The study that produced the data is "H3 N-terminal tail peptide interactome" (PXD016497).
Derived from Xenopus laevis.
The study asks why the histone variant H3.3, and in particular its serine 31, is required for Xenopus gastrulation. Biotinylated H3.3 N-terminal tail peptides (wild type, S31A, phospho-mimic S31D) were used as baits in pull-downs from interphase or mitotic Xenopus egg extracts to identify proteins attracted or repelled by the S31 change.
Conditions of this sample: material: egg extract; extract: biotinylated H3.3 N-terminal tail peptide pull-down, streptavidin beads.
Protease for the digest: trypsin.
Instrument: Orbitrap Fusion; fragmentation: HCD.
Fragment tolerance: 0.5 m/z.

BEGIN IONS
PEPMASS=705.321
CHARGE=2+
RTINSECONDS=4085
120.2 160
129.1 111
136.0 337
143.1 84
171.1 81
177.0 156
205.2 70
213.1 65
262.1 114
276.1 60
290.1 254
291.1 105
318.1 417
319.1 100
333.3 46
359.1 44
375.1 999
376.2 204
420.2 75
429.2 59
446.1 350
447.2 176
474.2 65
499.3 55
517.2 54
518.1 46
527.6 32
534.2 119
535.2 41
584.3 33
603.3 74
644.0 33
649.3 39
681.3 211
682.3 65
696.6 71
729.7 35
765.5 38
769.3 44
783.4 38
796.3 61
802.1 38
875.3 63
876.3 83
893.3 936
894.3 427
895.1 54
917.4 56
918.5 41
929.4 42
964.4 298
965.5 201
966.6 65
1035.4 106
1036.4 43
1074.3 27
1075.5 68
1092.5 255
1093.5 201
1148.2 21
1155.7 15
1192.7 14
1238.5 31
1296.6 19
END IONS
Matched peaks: 291.1 [y3], 420.2 [y4], 534.2 [y5], 681.3 [y6], 796.3 [y7], 893.3 [y8], 964.4 [y9], 1035.4 [y10], 1092.5 [y11], 1296.6 [y13], 171.1 [b2], 318.1 [b3], 375.1 [b4], 446.1 [b5], 876.3 [b9], 129.1 [y1-H2O], 875.3 [y8-H2O], 1075.5 [y11-NH3], 499.3 [b6-H2O], 143.1 [a2], 290.1 [a3], 120.2 [Imm-F], 376.2 [b4 M+1], 535.2 [y5 M+1], 682.3 [y6 M+1], 894.3 [y8 M+1], 965.5 [y9 M+1], 1036.4 [y10 M+1], 1093.5 [y11 M+1]
Likeliest peptide: (+42.01)-AGFGAAPDFNEGSK
Posterior probability: 99%
Molecular formula: C62H88N16O22
Calculated mass: 1408.6259 Da
Explained intensity: 73%
Bond coverage: 11 of 13
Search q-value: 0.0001
Source protein: Heterogeneous nuclear ribonucleoprotein D-like-A (hnrnpdl-a, Q7ZX83)
Protein's organism: Xenopus laevis
Measured neutral mass: 1408.627 Da